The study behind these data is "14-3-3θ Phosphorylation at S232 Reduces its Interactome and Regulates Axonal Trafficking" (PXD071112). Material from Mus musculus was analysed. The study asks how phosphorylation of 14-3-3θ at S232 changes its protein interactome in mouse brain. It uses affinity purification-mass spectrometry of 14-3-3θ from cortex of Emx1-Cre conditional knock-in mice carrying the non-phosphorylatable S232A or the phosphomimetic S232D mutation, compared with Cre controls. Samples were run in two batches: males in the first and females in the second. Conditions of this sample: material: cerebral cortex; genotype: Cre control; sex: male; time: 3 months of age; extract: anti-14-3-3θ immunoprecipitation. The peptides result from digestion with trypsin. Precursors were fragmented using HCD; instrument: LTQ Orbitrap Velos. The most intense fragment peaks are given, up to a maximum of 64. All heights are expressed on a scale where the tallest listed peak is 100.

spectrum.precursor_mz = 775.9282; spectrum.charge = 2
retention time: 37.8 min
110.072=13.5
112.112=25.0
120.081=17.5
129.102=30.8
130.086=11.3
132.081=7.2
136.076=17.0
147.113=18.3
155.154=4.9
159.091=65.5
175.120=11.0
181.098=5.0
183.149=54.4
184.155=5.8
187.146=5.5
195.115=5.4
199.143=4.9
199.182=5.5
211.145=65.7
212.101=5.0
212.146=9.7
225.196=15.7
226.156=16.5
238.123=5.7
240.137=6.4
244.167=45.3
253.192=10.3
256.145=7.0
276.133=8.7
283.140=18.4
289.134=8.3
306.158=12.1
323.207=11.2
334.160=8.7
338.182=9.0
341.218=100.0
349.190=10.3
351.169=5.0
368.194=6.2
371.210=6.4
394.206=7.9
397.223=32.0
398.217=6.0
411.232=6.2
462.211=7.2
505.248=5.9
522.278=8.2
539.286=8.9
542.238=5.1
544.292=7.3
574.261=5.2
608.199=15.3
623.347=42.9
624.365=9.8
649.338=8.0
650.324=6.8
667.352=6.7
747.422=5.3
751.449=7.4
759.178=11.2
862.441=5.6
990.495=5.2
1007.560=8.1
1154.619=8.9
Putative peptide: (+26.02)-LAWFQQKPGQPPK (confidence 90%)
Modifications: an acetaldehyde adduct on the N-terminus | Explained intensity: 65% | Residues the ladder does not order: L1-A2, P8-Q10
Ion assignments:
112.11 → a1
120.08 → F immonium
129.10 → y1-18
130.09 → y1-17
147.11 → y1
159.09 → W immonium
183.15 → a2
195.12 → internal PP
211.15 → b2
226.16 → y2-18
244.17 → y2
276.13 → internal FQ
283.14 → internal PGQ
323.21 → y3-18
341.22 → y3
397.22 → b3
411.23 → internal QKPG
462.21 → internal WFQ
544.29 → b4
623.35 → y6
751.45 → y7
1007.56 → y9
1154.62 → y10